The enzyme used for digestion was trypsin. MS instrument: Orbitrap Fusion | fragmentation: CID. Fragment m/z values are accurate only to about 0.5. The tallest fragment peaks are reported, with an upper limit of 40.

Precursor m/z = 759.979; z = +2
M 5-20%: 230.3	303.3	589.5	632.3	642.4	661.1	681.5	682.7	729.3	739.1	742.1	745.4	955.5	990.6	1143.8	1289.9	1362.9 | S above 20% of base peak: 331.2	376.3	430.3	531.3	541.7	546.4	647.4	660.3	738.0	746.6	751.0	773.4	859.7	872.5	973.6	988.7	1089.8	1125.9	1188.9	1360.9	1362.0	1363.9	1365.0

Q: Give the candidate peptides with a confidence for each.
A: (tmt)-TVTELVTK(ac)K(tmt) - 99%

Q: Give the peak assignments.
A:
  303.3 a1
  331.2 b1
  376.3 y1
  430.3 b2
  531.3 b3
  546.4 y2
  642.4 b4-H2O
  647.4 y3
  660.3 b4
  661.1 b4 isotope
  746.6 y4
  751.0 precursor-H2O++
  773.4 b5
  859.7 y5
  872.5 b6
  955.5 b7-H2O
  973.6 b7
  988.7 y6
  1089.8 y7
  1143.8 b8
  1188.9 y8

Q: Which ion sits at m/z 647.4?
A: The peak at m/z 647.4 is the ion y3, which here means the last 3 residues (TKK), charge 1+.

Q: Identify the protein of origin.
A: pre-rRNA 2'-O-ribose RNA methyltransferase FTSJ3 (FTSJ3, Q8IY81), residues 226 to 234.

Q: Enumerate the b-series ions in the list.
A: b1, b2, b3, b4, b5, b6, b7 and b8.

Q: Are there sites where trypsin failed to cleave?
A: No missed sites.